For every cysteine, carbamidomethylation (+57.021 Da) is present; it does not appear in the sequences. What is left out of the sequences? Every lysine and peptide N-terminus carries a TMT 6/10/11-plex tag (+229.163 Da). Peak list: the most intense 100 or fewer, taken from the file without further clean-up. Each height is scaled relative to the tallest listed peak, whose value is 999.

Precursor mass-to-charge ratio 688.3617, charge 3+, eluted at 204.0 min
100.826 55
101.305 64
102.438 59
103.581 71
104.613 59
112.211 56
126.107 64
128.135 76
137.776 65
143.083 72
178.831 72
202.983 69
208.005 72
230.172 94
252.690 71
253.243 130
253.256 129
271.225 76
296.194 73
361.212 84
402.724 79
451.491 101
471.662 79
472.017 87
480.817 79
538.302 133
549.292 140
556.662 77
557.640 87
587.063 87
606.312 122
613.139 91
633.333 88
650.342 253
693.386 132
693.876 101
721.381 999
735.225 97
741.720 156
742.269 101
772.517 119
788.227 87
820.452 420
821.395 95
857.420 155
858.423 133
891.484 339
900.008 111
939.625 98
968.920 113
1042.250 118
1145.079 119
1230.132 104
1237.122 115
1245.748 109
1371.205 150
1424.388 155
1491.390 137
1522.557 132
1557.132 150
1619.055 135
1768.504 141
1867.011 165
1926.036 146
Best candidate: MSTTAVAAMLSTMLYSR
Chance of being right: 0.99
Calculated mass: 2062.0464 Da | Precursor error: +8.2 ppm | Explained intensity: 36% | Backbone bonds with an ion: 8 of 16 | Protein: Proteasome subunit beta (MGAL_10B001090, A0A8B6C1U6) | Taxon: Mytilus galloprovincialis | Order not fixed by the main ion series: S2-T3, A8-L10, S11-M13, L14-R17
Fragment annotation: 538.30: y4, 857.42: y7, 361.21: b1, 549.29: b3, 650.34: b4, 721.38: b5, 820.45: b6, 891.48: b7, 693.39: a5, 230.17: tag ion, 128.14: tag reporter, 858.42: y7 iso1

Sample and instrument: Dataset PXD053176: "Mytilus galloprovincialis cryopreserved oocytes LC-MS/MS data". Species sampled: Mytilus galloprovincialis. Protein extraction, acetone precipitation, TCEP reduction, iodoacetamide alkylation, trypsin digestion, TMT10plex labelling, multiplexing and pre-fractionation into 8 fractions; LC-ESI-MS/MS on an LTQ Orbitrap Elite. The sample: material: oocytes; multiplexed conditions: seawater control, DMSO 1.5 M, ethylene glycol 1.5 M, each cryoprotectant with flash freezing or monitored slow freezing; fraction: 8. Protease used: trypsin. MS used: LTQ Orbitrap Elite.